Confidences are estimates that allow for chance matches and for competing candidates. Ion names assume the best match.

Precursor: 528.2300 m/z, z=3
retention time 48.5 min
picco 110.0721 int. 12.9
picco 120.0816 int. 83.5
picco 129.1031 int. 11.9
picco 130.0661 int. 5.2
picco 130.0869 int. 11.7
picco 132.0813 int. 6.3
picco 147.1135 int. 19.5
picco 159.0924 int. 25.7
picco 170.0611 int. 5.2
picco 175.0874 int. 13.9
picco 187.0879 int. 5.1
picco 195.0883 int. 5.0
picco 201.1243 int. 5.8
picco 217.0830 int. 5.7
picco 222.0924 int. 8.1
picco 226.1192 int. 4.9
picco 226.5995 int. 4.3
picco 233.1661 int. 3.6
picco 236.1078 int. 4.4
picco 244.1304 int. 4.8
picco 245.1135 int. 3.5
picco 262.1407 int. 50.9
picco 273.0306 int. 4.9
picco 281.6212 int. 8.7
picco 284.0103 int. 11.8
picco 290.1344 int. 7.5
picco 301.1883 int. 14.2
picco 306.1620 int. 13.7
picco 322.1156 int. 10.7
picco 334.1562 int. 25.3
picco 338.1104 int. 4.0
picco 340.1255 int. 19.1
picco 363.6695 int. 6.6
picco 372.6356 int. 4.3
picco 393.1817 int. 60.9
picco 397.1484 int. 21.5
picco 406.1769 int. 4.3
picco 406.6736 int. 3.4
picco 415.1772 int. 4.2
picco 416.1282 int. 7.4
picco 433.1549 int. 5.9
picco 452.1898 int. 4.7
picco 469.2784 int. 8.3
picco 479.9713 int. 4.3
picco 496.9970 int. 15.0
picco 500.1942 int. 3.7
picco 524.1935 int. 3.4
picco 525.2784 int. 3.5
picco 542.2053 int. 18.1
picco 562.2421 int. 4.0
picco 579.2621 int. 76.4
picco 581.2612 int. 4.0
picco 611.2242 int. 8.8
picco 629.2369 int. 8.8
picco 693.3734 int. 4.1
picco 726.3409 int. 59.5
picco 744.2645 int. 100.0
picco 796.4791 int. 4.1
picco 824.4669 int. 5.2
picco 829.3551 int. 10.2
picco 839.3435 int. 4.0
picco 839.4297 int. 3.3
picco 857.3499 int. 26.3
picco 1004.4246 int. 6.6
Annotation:
ion	m/z
y1	147.1135
y2	262.1407
y3	393.1817
y4	579.2621
y4++	290.1344
y5++	363.6695
b3	340.1255
b4	397.1484
b6	629.2369
b7	744.2645
b7++	372.6356
b8	857.3499
b9	1004.4246
y1-H2O	129.1031
y1-NH3	130.0869
y2-H2O	244.1304
y2-NH3	245.1135
y4-NH3++	281.6212
b3-H2O	322.1156
b6-H2O	611.2242
b8-H2O	839.3435
a8	829.3551
internal-HG	195.0883
internal-TD	217.0830
internal-FW-CO	306.1620
internal-FW	334.1562
internal-WMD	433.1549
Imm-H	110.0721
Imm-F	120.0816
Imm-W	159.0924
Ranked matches:
  SDHGMTDIFWMDK (prob. 0.99)
Mods: none
Error: +5.7 ppm
Observed mass: 1581.668 Da
Order taken from the database: S1-H3, M5-T6

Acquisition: Taxonomy: Homo sapiens. Fragmentation was done with HCD.